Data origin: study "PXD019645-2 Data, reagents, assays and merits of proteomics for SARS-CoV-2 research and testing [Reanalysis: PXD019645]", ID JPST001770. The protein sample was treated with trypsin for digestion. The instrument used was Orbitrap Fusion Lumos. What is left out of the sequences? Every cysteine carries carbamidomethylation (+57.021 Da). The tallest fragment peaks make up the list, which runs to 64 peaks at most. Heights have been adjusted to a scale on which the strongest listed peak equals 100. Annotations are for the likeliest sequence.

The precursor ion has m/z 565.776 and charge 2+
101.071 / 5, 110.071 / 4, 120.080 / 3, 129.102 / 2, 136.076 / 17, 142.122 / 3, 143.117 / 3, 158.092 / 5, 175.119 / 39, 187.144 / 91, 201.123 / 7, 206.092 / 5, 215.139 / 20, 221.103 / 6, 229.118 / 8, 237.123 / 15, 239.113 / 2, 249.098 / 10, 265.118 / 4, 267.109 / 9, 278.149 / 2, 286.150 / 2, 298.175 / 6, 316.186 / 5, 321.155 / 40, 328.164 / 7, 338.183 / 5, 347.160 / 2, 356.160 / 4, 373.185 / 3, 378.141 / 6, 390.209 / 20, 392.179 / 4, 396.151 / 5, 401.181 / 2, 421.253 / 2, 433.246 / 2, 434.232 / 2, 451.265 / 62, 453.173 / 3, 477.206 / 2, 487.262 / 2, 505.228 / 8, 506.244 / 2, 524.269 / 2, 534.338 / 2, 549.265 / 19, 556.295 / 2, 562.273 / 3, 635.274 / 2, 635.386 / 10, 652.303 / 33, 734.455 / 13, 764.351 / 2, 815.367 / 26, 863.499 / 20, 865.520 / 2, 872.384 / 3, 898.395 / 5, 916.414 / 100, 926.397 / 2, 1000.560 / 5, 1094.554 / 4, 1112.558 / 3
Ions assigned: y1 +R = 175.119; y3 +SQ = 390.209; y5 +FD = 652.303; y6 +Y = 815.367; y7 +T = 916.414; b2 +TI = 215.139; b3 +T = 316.186; y1-NH3 = 158.092; y2-NH3 = 286.150; y3-NH3 = 373.185; y5-NH3 = 635.274; y7-H2O = 898.395; y8-H2O++ = 506.244; b3-H2O = 298.175; a2 = 187.144; int TY-CO = 237.123; int TY = 265.118; Imm-Q = 101.071; Imm-F = 120.080; Imm-Y = 136.076
Best candidate: TITYFDSQR
Confidence in the match: 0.99
Bonds covered: 5 of 8
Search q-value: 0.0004
Order not fixed by the main ion series: T1-I2, F5-D6, S7-Q8